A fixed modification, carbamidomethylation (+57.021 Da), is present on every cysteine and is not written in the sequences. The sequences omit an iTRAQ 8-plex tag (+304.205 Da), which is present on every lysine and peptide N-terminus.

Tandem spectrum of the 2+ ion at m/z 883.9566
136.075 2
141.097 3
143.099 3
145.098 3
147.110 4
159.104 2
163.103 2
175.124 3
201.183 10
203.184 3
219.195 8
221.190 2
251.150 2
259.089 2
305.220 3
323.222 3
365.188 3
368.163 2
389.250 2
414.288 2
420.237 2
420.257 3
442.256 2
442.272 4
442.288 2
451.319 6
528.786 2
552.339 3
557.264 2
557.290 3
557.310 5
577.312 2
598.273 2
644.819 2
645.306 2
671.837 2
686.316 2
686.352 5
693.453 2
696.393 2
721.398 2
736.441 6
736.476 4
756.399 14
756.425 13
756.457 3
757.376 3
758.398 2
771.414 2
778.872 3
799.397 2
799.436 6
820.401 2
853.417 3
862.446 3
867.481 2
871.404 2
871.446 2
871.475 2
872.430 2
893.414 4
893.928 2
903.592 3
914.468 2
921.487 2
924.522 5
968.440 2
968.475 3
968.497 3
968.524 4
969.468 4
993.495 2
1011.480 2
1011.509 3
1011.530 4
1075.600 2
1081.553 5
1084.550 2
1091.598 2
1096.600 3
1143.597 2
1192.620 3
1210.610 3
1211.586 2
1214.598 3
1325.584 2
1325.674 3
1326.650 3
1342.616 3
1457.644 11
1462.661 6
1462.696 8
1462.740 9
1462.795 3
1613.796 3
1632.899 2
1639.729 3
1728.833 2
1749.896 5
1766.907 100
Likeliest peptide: HDELPN[Deamidated]GFYITR
Chance of being right: 0.80
What each peak is: 136.08 -> imm(Y), 389.25 -> y3, 442.27 -> b1, 557.29 -> b2, 686.35 -> b3, 756.40 -> y6, 799.44 -> b4, 853.42 -> y7-H2O, 871.45 -> y7, 968.48 -> y8, 993.50 -> b6-H2O, 1011.51 -> b6, 1081.55 -> y9, 1192.62 -> y10-H2O, 1210.61 -> y10, 1766.91 -> parent

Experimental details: This one is from Arachis hypogaea. Recorded for this sample: run type: fraction series; material: shell; extract: high-pH reversed-phase peptide fraction; itraq channels: mixed treatment conditions. Digestion enzyme: trypsin. Instrument used: TripleTOF 5600.